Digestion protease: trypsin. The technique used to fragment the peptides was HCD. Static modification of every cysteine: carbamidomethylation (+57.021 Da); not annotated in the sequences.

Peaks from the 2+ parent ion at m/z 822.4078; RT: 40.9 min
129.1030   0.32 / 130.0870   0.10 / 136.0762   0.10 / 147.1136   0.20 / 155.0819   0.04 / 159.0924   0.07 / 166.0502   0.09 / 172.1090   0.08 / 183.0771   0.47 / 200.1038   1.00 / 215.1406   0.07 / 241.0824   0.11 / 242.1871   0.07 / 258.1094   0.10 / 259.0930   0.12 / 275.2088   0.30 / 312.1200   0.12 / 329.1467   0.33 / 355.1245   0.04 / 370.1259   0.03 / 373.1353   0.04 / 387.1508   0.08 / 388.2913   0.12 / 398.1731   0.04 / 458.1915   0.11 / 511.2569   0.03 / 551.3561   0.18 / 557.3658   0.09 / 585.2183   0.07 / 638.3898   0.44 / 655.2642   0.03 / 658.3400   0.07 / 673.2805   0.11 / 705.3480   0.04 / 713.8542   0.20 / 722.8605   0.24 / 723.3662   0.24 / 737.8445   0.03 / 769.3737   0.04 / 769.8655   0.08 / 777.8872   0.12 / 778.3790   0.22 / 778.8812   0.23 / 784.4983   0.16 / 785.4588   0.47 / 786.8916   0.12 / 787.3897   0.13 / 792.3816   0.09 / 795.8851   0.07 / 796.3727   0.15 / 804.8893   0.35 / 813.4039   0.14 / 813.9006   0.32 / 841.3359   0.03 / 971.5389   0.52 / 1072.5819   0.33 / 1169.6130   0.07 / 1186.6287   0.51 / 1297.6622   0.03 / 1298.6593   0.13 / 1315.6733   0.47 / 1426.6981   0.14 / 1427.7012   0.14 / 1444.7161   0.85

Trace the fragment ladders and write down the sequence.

With m/z 822.4078 and charge 2+, the precursor has a neutral mass of 1642.801 Da.

y series, read from the C-terminus, beginning at water plus a proton (19.018):
y1 147.1136: +128.0958 = K
y2 275.2088: +128.0952 = K
y3 388.2913: +113.0825 = L/I
y4 551.3561: +163.0648 = Y
y5 638.3898: +87.0337 = S
y6 785.4588: +147.0690 = F
y7 971.5389: +186.0801 = W
y8 1072.5819: +101.0430 = T
y9 1186.6287: +114.0468 = N
y10 1315.6733: +129.0446 = E
y11 1444.7161: +129.0428 = E
MH+ exceeds the last y ion by 199.09, corresponding to a gap that may be A + Q (this step gives no order)

b series, read from the N-terminus, starting from a proton (1.007):
b2 200.1038: +199.0965 = a gap that may be A + Q (this step gives no order)
b3 329.1467: +129.0429 = E
b4 458.1915: +129.0448 = E
b6 673.2805: +215.0890 = a gap that may be N + T, or Q + S (this step gives no order)

Reading, N- to C-terminus: [gap 199.0965]EENTWFSYLKK (unresolved stretches are given as masses). Each L may be isoleucine.

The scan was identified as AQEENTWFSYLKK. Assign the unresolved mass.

AQ accounts for the 199.0965 gap (calc. 199.096).
Total: 1642.799 Da calculated, 1642.801 Da from the precursor.

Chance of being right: 99%
What each peak is: 129.1030 [y1-H2O+], 130.0870 [y1-NH3+], 136.0762 [Imm-Y], 147.1136 [y1+], 159.0924 [Imm-W], 172.1090 [a2+], 183.0771 [b2-NH3+], 200.1038 [b2+], 241.0824 [EE-H2O internal], 242.1871 [LK internal], 258.1094 [QE internal], 259.0930 [EE internal], 275.2088 [y2+], 312.1200 [b3-NH3+], 329.1467 [b3+], 355.1245 [EEN-H2O internal], 373.1353 [EEN internal], 387.1508 [QEE internal], 388.2913 [y3+], 398.1731 [FSY internal], 458.1915 [b4+], 511.2569 [FSYL internal], 551.3561 [y4+], 638.3898 [y5+], 655.2642 [b6-H2O+], 658.3400 [y10++], 673.2805 [b6+], 713.8542 [y11-H2O++], 722.8605 [y11++], 723.3662 [y11++ iso1], 777.8872 [y12-H2O++], 778.3790 [y12-NH3++], 778.8812 [y12-NH3++ iso1], 785.4588 [y6+], 786.8916 [y12++], 787.3897 [y12++ iso1], 813.4039 [precursor-H2O++], 813.9006 [precursor-NH3++], 971.5389 [y7+], 1072.5819 [y8+], 1169.6130 [y9-NH3+], 1186.6287 [y9+], 1297.6622 [y10-H2O+], 1315.6733 [y10+], 1426.6981 [y11-H2O+], 1427.7012 [y11-NH3+], 1444.7161 [y11+]